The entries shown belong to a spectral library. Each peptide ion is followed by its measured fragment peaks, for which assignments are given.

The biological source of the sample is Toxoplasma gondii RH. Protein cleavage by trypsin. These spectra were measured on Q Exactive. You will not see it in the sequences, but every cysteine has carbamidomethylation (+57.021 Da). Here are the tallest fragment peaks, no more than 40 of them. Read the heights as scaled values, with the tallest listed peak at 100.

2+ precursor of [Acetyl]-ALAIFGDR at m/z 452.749
70.0653	7	?
72.0809	4	?
73.0285	4	?
84.0807	2	?
85.0105	4	?
86.0965	100	immonium L/I
87.0442	5	?
89.0598	14	?
89.5650	2	?
92.0166	4	?
102.0680	2	?
110.0717	2	?
120.0810	10	immonium F
129.1021	2	?
133.0860	7	?
157.1339	11	internal LA-CO
158.0926	3	y1-NH3
160.0433	4	?
175.1193	20	y1
177.1129	3	?
178.0538	3	?
185.1290	5	internal LA
199.1441	4	a2
212.0409	3	?
222.0950	6	?
223.1698	2	?
227.1394	42	b2
234.0236	3	?
237.9945	4	?
239.1136	3	?
256.0062	3	?
298.1768	21	b3
330.1410	4	y3-NH3
339.1876	3	?
347.1677	10	y3
434.1328	3	?
477.2062	4	y4-NH3
494.2373	26	y4
607.3207	13	y5
678.3588	6	y6
Certainty: very strong

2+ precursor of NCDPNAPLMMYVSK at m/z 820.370
115.0504	20	?
120.0814	14	?
129.1024	47	y1-H2O
132.0770	74	?
136.0759	45	immonium Y
147.1131	17	y1
167.0460	23	?
175.1195	16	?
184.0719	40	?
202.0829	16	?
210.0258	15	?
211.1452	17	internal PL
212.1031	48	internal PN
234.1454	47	y2
258.0548	51	b2-NH3
272.1721	16	?
275.0810	91	b2
276.0615	16	?
281.0883	15	?
282.0718	28	?
283.1399	39	internal PNA
299.1001	23	?
333.2140	20	y3
342.1835	18	internal PLM
390.1087	42	b3
473.2255	16	internal PLMM
496.2775	30	y4
560.2852	17	?
608.2935	18	?
627.3188	26	y5
636.2894	29	internal PLMMY
735.3590	26	internal PLMMYV
755.3586	14	?
758.3577	21	y6
958.9819	14	?
968.4966	100	y8
1007.4984	13	?
1039.5409	26	y9
1094.5283	19	?
1250.6283	60	y11
Certainty: very strong

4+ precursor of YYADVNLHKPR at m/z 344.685
107.0492	1	?
110.0715	25	immonium H
119.0495	12	?
120.0810	4	?
129.1025	8	?
136.0760	100	immonium Y
141.0663	4	?
147.0445	3	?
175.1194	15	y1
187.1074	5	internal DV-CO
200.1386	5	?
207.1132	6	?
214.1194	1	internal VN
215.1033	1	internal DV
251.1511	4	internal LH
255.1458	2	y2-NH3
266.1619	3	internal HK
269.1667	12	y4++
272.1718	20	y2
299.1395	25	a2
325.7100	3	y5++
327.1342	11	b2
329.1480	1	internal DVN
330.7020	3	?
348.1672	1	?
350.1353	4	internal YAD
363.2172	1	internal HKP
374.2186	4	y6-NH3++
382.7302	4	y6++
383.2375	3	y3-NH3
398.1702	2	b3
400.2675	15	y3
476.2601	1	?
500.2814	2	?
513.2012	3	b4
537.3275	14	y4
610.3665	1	?
650.4110	4	y5
747.4321	1	y6-NH3
764.4503	1	y6
Certainty: very strong